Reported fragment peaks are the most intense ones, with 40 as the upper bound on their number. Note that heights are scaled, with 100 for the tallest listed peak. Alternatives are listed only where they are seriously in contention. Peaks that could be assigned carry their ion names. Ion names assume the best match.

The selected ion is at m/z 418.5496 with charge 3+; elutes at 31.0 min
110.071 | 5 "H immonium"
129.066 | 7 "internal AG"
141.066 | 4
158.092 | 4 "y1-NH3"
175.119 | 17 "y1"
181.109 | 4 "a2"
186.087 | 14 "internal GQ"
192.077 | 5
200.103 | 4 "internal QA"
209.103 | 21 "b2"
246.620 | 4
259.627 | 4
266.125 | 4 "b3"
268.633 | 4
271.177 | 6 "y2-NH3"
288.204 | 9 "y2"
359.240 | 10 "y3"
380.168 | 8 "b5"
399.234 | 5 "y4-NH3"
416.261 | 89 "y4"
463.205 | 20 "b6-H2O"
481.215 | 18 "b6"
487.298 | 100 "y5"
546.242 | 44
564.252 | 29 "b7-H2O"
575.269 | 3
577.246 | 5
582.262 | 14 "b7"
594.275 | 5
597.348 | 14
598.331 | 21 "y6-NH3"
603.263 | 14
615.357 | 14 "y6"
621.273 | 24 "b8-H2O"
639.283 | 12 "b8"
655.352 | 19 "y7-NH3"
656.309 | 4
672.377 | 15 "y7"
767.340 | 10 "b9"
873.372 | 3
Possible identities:
* AHGGGTTGQAGALR | 0.99
Formula: C50H84N20O18
Error: -0.2 ppm
Bonds covered: 11 of 13
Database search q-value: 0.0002
Precursor neutral mass: 1252.627 Da
Order not fixed by the main ion series: A1-H2

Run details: Proteolysis was carried out with trypsin. Acquired on Orbitrap Exploris 480.